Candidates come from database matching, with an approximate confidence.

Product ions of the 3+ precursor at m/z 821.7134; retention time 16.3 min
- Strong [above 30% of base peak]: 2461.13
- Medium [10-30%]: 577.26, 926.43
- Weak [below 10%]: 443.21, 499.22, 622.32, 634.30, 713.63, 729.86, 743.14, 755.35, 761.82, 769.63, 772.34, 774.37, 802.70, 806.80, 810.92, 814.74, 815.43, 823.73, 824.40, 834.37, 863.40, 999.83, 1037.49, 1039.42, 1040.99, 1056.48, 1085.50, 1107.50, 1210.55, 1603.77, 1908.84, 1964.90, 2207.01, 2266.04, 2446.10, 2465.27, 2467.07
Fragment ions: b4 at 499.22 | y11^2 at 577.26 | b6 at 772.34 | y15^2 at 774.37 | y18^2 at 926.43 | y10 at 1056.48 | y19 at 1964.90 | y21 at 2207.01
Best candidate: (+57.02)-AQQNLC(+57.02)SGPSPLPPEHSGTEGSR
Certainty: 35%

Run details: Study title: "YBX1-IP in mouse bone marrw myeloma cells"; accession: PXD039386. The sample analysed here came from Mus musculus. Conditions of this sample: material: bone marrow myeloma cells; treatment: immunoprecipitation with anti-YBX1 antibody; extract: YBX1 immunoprecipitate, in-gel trypsin digest. The sample was digested using trypsin. Precursors were fragmented using CID; instrument: Q Exactive HF.